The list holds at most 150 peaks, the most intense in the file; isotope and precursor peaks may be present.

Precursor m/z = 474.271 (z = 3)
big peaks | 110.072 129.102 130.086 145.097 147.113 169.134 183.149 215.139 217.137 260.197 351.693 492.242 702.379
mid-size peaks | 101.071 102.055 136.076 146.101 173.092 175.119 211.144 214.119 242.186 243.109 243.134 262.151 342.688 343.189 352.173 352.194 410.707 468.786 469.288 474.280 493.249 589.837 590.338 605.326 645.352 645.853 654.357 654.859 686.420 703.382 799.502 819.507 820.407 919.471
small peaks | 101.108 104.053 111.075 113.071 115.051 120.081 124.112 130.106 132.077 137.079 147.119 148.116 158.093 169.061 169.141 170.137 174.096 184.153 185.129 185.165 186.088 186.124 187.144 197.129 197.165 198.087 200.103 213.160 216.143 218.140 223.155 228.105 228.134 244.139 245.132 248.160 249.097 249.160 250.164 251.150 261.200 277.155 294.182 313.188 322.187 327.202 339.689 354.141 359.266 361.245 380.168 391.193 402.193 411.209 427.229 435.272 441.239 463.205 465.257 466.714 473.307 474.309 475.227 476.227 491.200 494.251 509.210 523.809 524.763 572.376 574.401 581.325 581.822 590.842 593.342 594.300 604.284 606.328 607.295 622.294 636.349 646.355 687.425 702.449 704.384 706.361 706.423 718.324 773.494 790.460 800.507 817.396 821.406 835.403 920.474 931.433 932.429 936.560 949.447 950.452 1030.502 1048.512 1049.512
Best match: IEGGQHLNVNVLK (prob. 99%)
Mods: none
Formula: C62H105N19O19
Theoretical neutral mass: 1419.7834 Da
Intensity explained: 40%
Backbone bonds with an ion: 9 of 12
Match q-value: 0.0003
Protein match: Autonomous glycyl radical cofactor (grcA, A0A191W637)
Taxon: Vibrio anguillarum
Measured neutral mass: 1419.791 Da
Order not shown by the fragments: G3-Q5, V9-N10
Fragment annotation: y1 (147.113) | y2 (260.197) | y3 (359.266) | y5 (572.376) | y6 (686.420) | y7 (799.502) | y8 (936.560) | y8(2+) (468.786) | y11(2+) (589.837) | y12(2+) (654.357) | b2 (243.134) | b6 (622.294) | y1-H2O (129.102) | y1-NH3 (130.086) | y2-H2O (242.186) | y11-NH3(2+) (581.325) | y12-H2O(2+) (645.352) | b6-H2O (604.284) | a2 (215.139) | a6 (594.300) | int GGQ (243.109) | int VNV (313.188) | int LNV (327.202) | int GGQH (380.168) | int NVNV (427.229) | int QHLN (493.249) | imm(Q) (101.071) | imm(K) (101.108) | imm(E) (102.055) | imm(H) (110.072) | imm(H) M+1 (111.075) | y1-H2O M+1 (130.106) | y1 M+1 (148.116) | a2 M+1 (216.143) | b2 M+1 (244.139) | y2 M+1 (261.200) | y8(2+) M+1 (469.288) | int QHLN M+1 (494.251) | y11-NH3(2+) M+1 (581.822) | y11(2+) M+1 (590.338) | y11(2+) M+2 (590.842) | y12-H2O(2+) M+1 (645.853) | y12-H2O(2+) M+2 (646.355) | y12(2+) M+1 (654.859) | y6 M+1 (687.425) | y7 M+1 (800.507)

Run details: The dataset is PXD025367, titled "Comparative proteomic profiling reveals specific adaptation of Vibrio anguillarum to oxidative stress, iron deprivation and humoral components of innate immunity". Organism of origin: Vibrio anguillarum. Cleaved with trypsin. The mass spectrometer used was Q Exactive, with HCD as the fragmentation method.